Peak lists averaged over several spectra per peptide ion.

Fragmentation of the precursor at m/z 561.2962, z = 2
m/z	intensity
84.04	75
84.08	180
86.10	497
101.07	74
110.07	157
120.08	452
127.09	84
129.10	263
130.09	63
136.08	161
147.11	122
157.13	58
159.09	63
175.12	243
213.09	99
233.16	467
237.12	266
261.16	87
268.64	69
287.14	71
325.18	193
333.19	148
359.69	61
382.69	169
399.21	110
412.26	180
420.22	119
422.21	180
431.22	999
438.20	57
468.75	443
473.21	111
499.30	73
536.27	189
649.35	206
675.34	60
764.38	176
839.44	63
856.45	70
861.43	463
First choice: FLPN[+0.9840]LHSHR [99%]
Modified residues: deamidation on N4
Chemical formula: C51H76N16O13
Monoisotopic mass: 1120.5778 Da
Share of listed intensity explained: 62%
Backbone bonds with an ion: 6 of 8
Assignments:
84.04	75	unassigned
84.08	180	unassigned
86.10	497	immonium L/I
101.07	74	unassigned
110.07	157	immonium H
120.08	452	immonium F
127.09	84	unassigned
129.10	263	unassigned
130.09	63	unassigned
136.08	161	unassigned
147.11	122	unassigned
157.13	58	unassigned
159.09	63	unassigned
175.12	243	y1
213.09	99	int. PN[+0.9840]
233.16	467	a2
237.12	266	unassigned
261.16	87	b2
268.64	69	y4++
287.14	71	unassigned
325.18	193	y5++
333.19	148	unassigned
359.69	61	unassigned
382.69	169	y6++
399.21	110	y3
412.26	180	unassigned
420.22	119	unassigned
422.21	180	y7-H2O++
431.22	999	y7++
438.20	57	unassigned
468.75	443	unassigned
473.21	111	unassigned
499.30	73	unassigned
536.27	189	y4
649.35	206	y5
675.34	60	unassigned
764.38	176	y6
839.44	63	unassigned
856.45	70	unassigned
861.43	463	y7

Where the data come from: This sample is of Escherichia coli origin. Fragmentation technique: HCD.